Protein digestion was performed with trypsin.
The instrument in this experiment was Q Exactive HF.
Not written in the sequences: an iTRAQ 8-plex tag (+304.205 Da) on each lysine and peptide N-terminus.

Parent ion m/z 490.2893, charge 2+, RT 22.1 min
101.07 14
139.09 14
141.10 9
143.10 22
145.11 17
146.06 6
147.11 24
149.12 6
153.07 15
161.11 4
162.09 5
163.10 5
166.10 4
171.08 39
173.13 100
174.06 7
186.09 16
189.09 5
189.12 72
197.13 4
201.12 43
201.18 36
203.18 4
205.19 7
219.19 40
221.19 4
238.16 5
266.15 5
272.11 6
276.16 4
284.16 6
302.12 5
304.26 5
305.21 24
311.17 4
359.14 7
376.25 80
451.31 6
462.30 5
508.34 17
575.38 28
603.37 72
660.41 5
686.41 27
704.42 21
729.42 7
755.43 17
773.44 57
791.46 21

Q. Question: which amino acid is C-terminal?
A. Glycine (G)

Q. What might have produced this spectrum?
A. ANITSLG
Match confidence: 90%
Competing matches: none

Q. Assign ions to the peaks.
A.
171.08  int. TS-H2O
173.13  int. SL-CO
189.09  int. TS
189.12  y2
201.12  int. SL
276.16  y3
305.21  whole tag
376.25  b1
462.30  a2
575.38  a3
603.37  b3
686.41  b4-H2O
704.42  b4
773.44  b5-H2O
791.46  b5

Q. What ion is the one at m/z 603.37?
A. For m/z 603.37, the assignment is b3: the first 3 residues (ANI), charge 1+.